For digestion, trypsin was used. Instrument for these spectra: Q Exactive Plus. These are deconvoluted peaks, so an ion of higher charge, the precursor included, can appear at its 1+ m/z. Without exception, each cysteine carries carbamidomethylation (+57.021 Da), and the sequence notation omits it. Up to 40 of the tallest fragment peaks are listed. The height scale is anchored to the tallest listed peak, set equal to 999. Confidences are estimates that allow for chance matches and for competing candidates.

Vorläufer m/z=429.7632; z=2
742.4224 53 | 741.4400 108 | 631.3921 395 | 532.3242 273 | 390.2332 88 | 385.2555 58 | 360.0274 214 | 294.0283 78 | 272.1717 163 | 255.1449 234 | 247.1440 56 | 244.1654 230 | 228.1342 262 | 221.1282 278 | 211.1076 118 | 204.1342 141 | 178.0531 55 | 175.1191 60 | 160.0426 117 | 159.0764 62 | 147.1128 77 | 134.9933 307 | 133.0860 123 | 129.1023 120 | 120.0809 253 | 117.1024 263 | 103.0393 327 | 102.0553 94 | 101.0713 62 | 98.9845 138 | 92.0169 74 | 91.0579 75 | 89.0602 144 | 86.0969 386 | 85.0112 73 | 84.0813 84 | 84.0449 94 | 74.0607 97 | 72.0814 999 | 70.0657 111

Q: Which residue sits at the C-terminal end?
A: R = arginine.

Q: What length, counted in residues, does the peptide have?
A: Its length is 7 residues.

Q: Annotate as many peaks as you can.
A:
mz,ion
175.1191,y1
272.1717,y2
385.2555,y3
532.3242,y4
631.3921,y5
228.1342,b2
255.1449,y2-NH3
742.4224,y6-NH3
211.1076,b2-NH3
247.1440,VF internal
70.0657,P immonium
72.0814,V immonium
84.0449,Q-NH3 immonium
86.0969,L/I immonium
101.0713,Q immonium
120.0809,F immonium

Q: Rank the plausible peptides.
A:
1) VQVFLPR: secure, 99%

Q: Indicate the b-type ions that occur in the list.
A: b2.

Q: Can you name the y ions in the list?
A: y1, y2, y3, y4 and y5.